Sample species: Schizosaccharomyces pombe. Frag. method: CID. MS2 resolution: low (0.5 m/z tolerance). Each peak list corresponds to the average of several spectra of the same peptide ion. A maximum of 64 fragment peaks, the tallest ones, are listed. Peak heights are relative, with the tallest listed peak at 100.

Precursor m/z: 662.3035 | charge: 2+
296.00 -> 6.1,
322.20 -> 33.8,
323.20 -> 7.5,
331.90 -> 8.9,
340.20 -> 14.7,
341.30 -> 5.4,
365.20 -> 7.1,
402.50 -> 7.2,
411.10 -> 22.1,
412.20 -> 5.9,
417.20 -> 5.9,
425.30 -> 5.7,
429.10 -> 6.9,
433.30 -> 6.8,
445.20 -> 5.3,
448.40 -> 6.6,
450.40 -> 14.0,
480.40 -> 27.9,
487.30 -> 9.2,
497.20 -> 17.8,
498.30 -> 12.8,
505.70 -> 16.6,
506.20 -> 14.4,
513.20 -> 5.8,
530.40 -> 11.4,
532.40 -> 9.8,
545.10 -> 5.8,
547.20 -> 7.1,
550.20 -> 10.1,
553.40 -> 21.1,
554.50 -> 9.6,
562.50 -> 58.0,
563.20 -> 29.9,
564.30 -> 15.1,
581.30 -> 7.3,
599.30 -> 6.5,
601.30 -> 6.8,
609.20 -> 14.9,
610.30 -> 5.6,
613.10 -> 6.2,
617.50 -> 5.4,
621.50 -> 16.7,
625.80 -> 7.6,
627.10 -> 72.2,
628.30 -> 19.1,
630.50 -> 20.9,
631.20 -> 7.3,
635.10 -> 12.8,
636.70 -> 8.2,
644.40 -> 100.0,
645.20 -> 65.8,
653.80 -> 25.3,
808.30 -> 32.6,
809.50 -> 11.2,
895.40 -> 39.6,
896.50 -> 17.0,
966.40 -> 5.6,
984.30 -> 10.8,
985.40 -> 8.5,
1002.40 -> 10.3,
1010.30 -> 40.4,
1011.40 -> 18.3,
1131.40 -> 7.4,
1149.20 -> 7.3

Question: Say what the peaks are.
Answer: 322.20 is y2, 564.30 is y4, 808.30 is y6, 895.40 is y7, 448.40 is y7++, 1010.30 is y8, 505.70 is y8++, 562.50 is y9++, 429.10 is b4, 1002.40 is b9, 433.30 is y3-NH3, 547.20 is y4-NH3, 553.40 is y9-H2O++, 411.10 is b4-H2O, 1131.40 is b10-H2O, 896.50 is y7 M+1, 1011.40 is y8 M+1

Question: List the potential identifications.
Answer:
#1 EAIDSM[Oxidation]PNQFR: 0.99

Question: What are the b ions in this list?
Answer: b4 and b9.

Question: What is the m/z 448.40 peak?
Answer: Peak at m/z 448.40, assigned y7++: the last 7 residues (SMPNQFR), charge 2+.

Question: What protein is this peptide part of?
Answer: Delta-aminolevulinic acid dehydratase (hem2, P78974), residues 46 to 56.